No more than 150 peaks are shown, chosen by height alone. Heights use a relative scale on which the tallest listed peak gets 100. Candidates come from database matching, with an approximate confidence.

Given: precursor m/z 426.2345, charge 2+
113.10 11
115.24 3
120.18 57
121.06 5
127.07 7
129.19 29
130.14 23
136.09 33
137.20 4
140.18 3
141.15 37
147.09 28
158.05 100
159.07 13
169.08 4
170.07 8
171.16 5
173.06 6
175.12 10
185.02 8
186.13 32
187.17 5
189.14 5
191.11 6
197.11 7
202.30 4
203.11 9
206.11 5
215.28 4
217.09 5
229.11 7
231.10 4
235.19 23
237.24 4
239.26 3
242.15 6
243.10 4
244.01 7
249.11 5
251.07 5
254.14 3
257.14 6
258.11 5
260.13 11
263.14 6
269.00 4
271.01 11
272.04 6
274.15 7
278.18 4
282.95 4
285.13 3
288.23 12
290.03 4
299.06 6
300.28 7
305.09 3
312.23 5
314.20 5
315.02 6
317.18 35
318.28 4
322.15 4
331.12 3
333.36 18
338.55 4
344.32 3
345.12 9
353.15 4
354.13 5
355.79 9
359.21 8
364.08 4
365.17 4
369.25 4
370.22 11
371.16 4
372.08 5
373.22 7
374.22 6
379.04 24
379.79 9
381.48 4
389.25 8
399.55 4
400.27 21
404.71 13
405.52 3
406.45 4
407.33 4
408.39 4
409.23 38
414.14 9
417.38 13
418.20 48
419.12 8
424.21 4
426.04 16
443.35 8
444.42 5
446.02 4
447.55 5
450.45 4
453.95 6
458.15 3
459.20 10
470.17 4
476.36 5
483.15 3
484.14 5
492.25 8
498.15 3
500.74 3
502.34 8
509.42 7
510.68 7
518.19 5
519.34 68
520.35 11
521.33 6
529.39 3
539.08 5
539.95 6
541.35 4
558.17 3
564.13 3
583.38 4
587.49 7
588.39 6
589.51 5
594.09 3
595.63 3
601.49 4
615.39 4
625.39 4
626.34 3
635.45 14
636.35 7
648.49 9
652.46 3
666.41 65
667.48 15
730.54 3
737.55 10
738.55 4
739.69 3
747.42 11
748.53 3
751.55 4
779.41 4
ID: NAFTTGLK - near certain
Mods: none
Molecular formula: C38H62N10O12
Theoretical neutral mass: 850.4549 Da
Mass error: -0.5 ppm
Share of listed intensity explained: 39%
Cleavages seen: 7 of 7
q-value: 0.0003
Protein: Maleylacetoacetate isomerase (maiA, A0AAX3W8V9)
Neutral mass: 850.454 Da
Identified fragments: 120.18 imm. F; 129.19 y1-H2O; 147.09 y1; 158.05 a2; 169.08 b2-NH3; 186.13 b2; 260.13 y2; 317.18 y3; 400.27 y4-H2O; 417.38 precursor-H2O 2+; 418.20 y4; 419.12 y4 isotope; 502.34 y5-NH3; 519.34 y5; 520.35 y5 isotope; 666.41 y6; 667.48 y6 isotope; 737.55 y7; 738.55 y7 isotope

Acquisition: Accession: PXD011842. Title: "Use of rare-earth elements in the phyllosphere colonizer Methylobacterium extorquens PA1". This sample is of Methylorubrum extorquens PA1 origin. Experimental condition: strain: PA1; material: bacterial cells. Digestion was done with trypsin. MS instrument: Orbitrap Fusion | fragmentation: HCD. Expect fragment mass errors of up to 0.5 m/z.